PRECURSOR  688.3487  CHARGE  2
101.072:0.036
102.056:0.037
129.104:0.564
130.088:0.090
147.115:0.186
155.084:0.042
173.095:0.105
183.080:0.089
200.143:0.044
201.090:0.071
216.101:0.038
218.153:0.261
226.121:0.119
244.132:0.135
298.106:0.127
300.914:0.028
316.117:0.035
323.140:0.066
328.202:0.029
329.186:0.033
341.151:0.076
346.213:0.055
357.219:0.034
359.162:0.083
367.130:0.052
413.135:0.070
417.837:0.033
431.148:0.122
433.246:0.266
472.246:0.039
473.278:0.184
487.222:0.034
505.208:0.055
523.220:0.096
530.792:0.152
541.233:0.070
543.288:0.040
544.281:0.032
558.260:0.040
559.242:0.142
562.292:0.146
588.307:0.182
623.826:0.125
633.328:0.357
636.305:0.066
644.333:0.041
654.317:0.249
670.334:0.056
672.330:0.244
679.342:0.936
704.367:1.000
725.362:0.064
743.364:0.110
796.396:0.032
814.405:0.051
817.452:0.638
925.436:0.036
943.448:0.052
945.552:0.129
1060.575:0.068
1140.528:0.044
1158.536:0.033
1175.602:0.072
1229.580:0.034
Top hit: EADDKIAAESQAK
Match confidence: 99%
Molecular formula: C56H94N16O24
Theoretical neutral mass: 1374.6627 Da
Error: +14.6 ppm
Cleavages seen: 12 of 12
Source protein: Putative host cell surface-exposed lipoprotein Ltp-like HTH region domain-containing protein (CKN69_11870, A0A7Z8G3E2)
Protein's organism: Carnobacterium divergens
Measured neutral mass: 1374.683 Da
Labelled peaks: 704.37 is y7, 679.34 is prec-H2O^2, 817.45 is y8, 129.10 is y1-H2O, 633.33 is y6, 433.25 is y4, 218.15 is y2, 654.32 is b6-H2O, 672.33 is b6, 147.12 is y1, 473.28 is y9^2, 588.31 is y11^2, 530.79 is y10^2, 562.29 is y5, 559.24 is b5, 244.13 is int. DK, 945.55 is y9, 298.11 is b3-H2O, 623.83 is y12^2, 431.15 is b4, 743.36 is b7, 173.10 is a2, 130.09 is y1-NH3, 183.08 is b2-H2O, 359.16 is int. DDK, 1175.60 is y11, 201.09 is b2, 541.23 is b5-H2O, 413.14 is b4-H2O, 1060.58 is y10, 725.36 is b7-H2O, 346.21 is y3, 943.45 is b9, 814.41 is b8, 200.14 is y2-H2O, 1140.53 is b11-H2O, 644.33 is a6, 472.25 is int. DDKI, 216.10 is int. SQ, 102.06 is a1, 101.07 is immonium Q, 925.44 is b9-H2O, 316.12 is b3, 357.22 is int. DKI, 1229.58 is b12, 1158.54 is b11, 329.19 is y3-NH3, 544.28 is y5-H2O, 796.40 is b8-H2O, 328.20 is y3-H2O

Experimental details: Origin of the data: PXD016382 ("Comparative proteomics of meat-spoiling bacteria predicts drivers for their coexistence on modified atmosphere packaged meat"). Experimental condition: material: bacterial cells; medium: meat simulation medium; time: exponential growth phase. Enzymatic digestion was performed using trypsin. Spectra from Q Exactive HF-X, fragmentation method HCD.